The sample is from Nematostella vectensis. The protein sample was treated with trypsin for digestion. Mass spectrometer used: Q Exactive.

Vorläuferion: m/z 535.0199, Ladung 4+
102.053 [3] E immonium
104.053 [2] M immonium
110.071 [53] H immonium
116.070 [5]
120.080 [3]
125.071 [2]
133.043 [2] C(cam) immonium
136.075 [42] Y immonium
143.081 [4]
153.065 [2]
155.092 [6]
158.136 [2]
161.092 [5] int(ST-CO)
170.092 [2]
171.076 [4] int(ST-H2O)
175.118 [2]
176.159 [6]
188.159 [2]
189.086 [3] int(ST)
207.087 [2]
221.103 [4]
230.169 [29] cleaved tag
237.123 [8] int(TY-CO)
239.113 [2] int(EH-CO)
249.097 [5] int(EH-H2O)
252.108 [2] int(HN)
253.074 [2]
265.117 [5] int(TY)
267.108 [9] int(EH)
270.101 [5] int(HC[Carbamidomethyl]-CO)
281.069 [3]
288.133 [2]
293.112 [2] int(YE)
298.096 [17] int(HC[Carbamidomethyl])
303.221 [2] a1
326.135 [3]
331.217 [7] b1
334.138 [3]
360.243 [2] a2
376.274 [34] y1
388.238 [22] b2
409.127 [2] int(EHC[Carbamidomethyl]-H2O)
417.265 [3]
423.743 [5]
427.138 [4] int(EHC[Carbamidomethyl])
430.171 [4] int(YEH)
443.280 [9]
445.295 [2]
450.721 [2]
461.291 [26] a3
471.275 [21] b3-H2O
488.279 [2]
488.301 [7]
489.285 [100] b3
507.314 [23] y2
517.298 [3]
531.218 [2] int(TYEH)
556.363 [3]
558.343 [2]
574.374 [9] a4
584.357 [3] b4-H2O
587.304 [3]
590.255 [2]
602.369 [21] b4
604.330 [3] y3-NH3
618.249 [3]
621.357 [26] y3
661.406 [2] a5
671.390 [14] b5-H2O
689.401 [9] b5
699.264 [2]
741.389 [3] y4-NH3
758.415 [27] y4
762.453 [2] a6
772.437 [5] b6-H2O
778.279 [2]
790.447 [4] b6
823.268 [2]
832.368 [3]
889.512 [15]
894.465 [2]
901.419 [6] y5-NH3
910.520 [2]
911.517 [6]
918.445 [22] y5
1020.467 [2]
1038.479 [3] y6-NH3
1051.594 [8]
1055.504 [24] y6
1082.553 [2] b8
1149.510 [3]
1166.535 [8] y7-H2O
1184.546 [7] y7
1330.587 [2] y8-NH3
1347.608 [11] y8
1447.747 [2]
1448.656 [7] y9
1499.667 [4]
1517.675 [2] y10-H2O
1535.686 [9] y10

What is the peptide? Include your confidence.
#1 [TMT6plex]-TGTISTYEHC[Carbamidomethyl]HNMK[TMT6plex] - almost certain

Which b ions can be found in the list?
b1, b2, b3, b4, b5, b6 and b8.

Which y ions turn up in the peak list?
y1, y2, y3, y4, y5, y6, y7, y8, y9 and y10.